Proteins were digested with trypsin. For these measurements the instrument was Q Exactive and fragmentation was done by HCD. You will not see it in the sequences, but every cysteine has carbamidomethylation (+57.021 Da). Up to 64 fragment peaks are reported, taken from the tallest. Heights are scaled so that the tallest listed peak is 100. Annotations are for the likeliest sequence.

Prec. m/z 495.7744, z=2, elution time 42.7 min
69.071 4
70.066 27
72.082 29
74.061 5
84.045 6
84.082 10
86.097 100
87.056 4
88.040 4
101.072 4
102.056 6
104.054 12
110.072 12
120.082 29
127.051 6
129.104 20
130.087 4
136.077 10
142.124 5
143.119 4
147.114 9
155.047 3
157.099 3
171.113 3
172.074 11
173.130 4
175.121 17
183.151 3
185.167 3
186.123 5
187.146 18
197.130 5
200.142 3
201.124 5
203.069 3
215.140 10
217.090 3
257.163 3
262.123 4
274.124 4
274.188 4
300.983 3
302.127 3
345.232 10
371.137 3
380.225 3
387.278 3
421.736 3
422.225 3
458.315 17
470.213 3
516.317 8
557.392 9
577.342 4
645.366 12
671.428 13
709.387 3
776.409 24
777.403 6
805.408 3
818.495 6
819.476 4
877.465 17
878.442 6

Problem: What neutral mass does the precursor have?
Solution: The calculation (m/z − 1.00728) × 2 returns 989.534 Da.

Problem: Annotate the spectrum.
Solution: y(1) 175.121, y(2) 274.188, y(3) 387.278, y(4) 516.317, y(5) 645.366, y(6) 776.409, y(7) 877.465, b(2) 215.140, y(2)-NH3 257.163, b(2)-H2O 197.130, a(2) 187.146, imm V 72.082, imm T 74.061, imm E-H2O 84.045, imm L/I 86.097, imm E 102.056, imm M 104.054

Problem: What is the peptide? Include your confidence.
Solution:
#1 ITMEELVR (prob. 99%)